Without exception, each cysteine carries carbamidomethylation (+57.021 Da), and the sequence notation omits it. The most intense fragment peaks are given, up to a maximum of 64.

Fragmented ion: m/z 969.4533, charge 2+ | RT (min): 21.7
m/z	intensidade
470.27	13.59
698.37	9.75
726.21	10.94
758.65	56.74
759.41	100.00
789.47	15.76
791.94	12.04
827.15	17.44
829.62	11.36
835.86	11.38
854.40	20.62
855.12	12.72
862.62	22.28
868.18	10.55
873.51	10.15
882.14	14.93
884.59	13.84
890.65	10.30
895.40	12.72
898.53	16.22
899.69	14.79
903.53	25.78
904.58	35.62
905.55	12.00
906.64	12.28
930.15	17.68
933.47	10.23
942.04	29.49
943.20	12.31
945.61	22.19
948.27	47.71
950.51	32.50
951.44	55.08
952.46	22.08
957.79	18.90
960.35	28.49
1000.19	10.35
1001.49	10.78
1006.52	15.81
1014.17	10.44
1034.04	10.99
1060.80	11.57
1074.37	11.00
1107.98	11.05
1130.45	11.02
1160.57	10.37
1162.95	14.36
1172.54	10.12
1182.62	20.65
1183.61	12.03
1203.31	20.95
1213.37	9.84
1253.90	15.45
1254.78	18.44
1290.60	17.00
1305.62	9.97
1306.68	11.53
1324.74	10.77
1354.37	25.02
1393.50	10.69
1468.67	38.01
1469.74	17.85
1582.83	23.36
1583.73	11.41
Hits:
1. AAAAAGGGSAAYDDRYPPEK, very strong, 99%
Calculated monoisotopic mass: 1936.8915 Da
Share of listed intensity explained: 21%
Backbone bonds with an ion: 7 of 19
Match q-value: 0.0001
Protein's organism: Chlamydomonas reinhardtii
Observed mass: 1936.892 Da
Fragment ions: 470.27 (b7 or y4), 789.47 (y6), 791.94 (y15(2+)), 898.53 (y18(2+)), 904.58 (y7), 905.55 (y7 M+1), 1001.49 (y8-H2O), 1182.62 (y9), 1183.61 (y9 M+1), 1305.62 (b15), 1306.68 (y11-H2O), 1324.74 (y11), 1468.67 (y13 or b16), 1582.83 (y15), 1583.73 (y15 M+1)

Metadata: Species of origin: Chlamydomonas reinhardtii. Experimental condition: run type: fraction series; material: whole cells; fraction: 50. Cleavage enzyme: trypsin. How were the ions fragmented? By CID. The fragment scans are low resolution (about ±0.5 m/z).